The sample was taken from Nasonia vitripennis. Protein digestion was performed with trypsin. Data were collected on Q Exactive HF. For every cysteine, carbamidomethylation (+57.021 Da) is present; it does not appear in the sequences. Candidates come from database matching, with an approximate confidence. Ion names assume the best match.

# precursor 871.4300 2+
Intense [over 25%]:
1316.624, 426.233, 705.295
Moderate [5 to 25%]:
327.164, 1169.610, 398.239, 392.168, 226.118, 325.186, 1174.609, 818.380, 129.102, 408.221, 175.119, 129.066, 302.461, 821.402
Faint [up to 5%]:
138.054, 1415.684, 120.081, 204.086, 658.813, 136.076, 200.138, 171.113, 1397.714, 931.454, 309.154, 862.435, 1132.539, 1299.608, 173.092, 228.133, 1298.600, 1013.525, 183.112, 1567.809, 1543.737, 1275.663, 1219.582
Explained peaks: y1 +R 175.119 | y3 +CG 392.168 | y6 +PTD 705.295 | y7 +L 818.380 | y8 +L 931.454 | y10 +SN 1132.539 | y11 +S 1219.582 | y12 +P 1316.624 | y12²⁺ 658.813 | y13 +V 1415.684 | y14 +Q 1543.737 | b3 +TPQ 327.164 | b4 +V 426.233 | y12-H2O 1298.600 | y12-NH3 1299.608 | b3-H2O 309.154 | b4-H2O 408.221 | a2 171.113 | a4 398.239 | p-H2O²⁺ 862.435 | internal QV-CO 200.138 | internal PQ 226.118 | internal QV 228.133 | internal PQV 325.186
Peptide call: TPQVPSSNLLPTDCGR, confident, 99%
Molecular formula: C72H120N22O26S
Error: -0.6 ppm
Cleavages seen: 10 of 15
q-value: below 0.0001
From protein: CLIP domain-containing serine protease (100114471, A0A7M6UD36)
Taxon: Nasonia vitripennis
Measured neutral mass: 1740.845 Da
Order taken from the database: T1-P2, S7-N8, P11-D13, C14-G15